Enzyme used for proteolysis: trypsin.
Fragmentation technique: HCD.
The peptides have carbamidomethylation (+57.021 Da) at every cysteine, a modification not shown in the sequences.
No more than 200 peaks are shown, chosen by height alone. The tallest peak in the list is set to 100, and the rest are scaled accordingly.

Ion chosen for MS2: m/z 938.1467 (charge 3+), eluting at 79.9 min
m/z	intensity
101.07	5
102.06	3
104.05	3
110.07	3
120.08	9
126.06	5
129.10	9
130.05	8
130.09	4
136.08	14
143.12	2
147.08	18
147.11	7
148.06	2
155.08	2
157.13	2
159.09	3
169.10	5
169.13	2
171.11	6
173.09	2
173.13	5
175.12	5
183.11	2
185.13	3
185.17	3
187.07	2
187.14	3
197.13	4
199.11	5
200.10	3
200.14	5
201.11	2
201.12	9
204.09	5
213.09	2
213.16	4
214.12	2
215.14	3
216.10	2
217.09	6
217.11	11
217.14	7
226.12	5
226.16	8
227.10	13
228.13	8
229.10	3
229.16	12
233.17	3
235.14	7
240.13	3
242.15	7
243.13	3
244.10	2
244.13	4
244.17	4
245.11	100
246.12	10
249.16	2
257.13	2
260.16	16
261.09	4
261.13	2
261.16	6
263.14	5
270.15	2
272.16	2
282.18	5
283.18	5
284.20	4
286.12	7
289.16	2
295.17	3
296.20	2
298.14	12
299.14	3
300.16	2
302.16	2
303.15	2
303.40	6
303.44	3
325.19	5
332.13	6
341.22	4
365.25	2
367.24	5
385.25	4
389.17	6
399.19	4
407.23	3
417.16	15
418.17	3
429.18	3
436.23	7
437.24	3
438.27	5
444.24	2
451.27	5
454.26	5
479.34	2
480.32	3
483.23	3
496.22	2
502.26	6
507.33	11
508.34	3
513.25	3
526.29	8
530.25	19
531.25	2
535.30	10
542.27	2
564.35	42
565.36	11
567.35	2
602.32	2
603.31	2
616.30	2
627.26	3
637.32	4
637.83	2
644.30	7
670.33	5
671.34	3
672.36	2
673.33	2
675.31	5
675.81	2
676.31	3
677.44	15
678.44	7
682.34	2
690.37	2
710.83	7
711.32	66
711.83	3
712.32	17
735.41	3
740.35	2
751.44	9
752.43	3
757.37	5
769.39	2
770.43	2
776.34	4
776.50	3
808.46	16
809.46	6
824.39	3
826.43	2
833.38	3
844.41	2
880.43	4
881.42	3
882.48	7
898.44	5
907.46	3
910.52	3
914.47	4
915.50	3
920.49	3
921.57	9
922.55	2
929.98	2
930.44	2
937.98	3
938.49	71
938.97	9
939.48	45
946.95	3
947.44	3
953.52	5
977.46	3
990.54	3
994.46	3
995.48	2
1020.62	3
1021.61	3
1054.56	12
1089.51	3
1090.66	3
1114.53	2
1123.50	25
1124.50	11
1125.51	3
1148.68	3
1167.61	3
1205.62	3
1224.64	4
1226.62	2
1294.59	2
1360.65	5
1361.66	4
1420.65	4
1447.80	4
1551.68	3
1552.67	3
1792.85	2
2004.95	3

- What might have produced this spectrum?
  AQVHVSEEGGEPEAMLQVLGPKPALPE - 0.99

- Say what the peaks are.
  m/z 101.07: Imm-Q
m/z 102.06: Imm-E
m/z 104.05: Imm-M
m/z 110.07: Imm-H
m/z 130.05: y1-H2O
m/z 148.06: y1
m/z 200.10: b2
m/z 227.10: y2-H2O
m/z 244.10: internal EGG
m/z 245.11: y2
m/z 246.12: y2 13C
m/z 282.18: internal PAL
m/z 283.18: internal GPK
m/z 298.14: internal PEA
m/z 332.13: internal EAM
m/z 341.22: internal LQV
m/z 367.24: internal VLGP
m/z 429.18: internal PEAM
m/z 436.23: b4
m/z 437.24: b4 13C
m/z 507.33: internal PKPAL
m/z 508.34: internal PKPAL 13C
m/z 526.29: y5
m/z 535.30: b5
m/z 542.27: internal PEAML
m/z 675.31: b13++
m/z 675.81: b13++ 13C
m/z 676.31: b13++ 13C2
m/z 710.83: b14++
m/z 751.44: y7
m/z 776.34: b15++
m/z 808.46: y8
m/z 809.46: y8 13C
m/z 880.43: b8
m/z 914.47: y26+++
m/z 994.46: b10
m/z 1123.50: b11
m/z 1124.50: b11 13C
m/z 1125.51: b11 13C2
m/z 1148.68: y11
m/z 1420.65: b14
m/z 1551.68: b15
m/z 1552.67: b15 13C